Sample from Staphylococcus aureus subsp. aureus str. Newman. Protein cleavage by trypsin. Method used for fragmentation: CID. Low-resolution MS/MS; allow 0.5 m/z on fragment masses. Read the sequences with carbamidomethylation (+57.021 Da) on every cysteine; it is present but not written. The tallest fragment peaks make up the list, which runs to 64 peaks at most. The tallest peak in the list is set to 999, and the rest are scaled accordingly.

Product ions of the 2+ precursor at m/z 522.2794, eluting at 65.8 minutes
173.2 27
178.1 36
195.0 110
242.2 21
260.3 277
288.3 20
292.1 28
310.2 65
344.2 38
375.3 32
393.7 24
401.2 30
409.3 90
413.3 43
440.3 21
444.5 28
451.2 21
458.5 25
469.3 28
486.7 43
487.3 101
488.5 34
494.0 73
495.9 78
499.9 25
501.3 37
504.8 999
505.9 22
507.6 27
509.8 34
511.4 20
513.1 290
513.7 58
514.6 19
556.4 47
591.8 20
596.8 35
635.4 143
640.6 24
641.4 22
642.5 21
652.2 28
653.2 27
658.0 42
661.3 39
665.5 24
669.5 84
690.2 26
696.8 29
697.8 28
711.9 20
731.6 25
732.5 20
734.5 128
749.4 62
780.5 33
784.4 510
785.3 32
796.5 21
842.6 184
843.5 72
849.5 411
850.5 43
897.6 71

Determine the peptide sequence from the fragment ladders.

At charge 2+, a precursor m/z of 522.2794 gives a neutral mass of 1042.544 Da.

y series (read from the C-terminus; start 19.018, water plus a proton):
y2 260.3: +241.3 = a gap that could be K/Q + L/I
y3 375.3: +115.0 = D
y5 635.4: +260.1 = a gap that could be E + M, or F + L/I, or L/I + M(+15.99), or P + Y
y6 734.5: +99.1 = V
y7 849.5: +115.0 = D
The last y ion falls 194.1 short of MH+, which corresponds to a gap that could be G + H, or P + P

b series, N-terminal end first, starting from the mass of a proton (1.007):
b2 195.0: +194.0 = a gap that could be G + H, or P + P
b3 310.2: +115.2 = D
b4 409.3: +99.1 = V
b5 556.4: +147.1 = F
b6 669.5: +113.1 = L/I
b7 784.4: +114.9 = D
b8 897.6: +113.2 = L/I
What remains between the final b ion and the whole peptide (MH+, less water)? 127.9 = K/Q

These singly charged ions give only part of the sequence: [194.0 Da]DVFLDL(K/Q). Mass does not tell L from I, so L stands for either.

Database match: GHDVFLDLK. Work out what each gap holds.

GH accounts for the 194.0 gap (calc. 194.080).
Peptide mass: 1042.545 Da (calculated).

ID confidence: 0.99
Matched peaks: 260.3 (y2); 375.3 (y3); 635.4 (y5); 734.5 (y6); 849.5 (y7); 195.0 (b2); 310.2 (b3); 409.3 (b4); 556.4 (b5); 669.5 (b6); 784.4 (b7); 897.6 (b8); 242.2 (y2-H2O); 292.1 (b3-H2O); 513.1 (precursor-H2O++); 785.3 (b7 M+1); 850.5 (y7 M+1)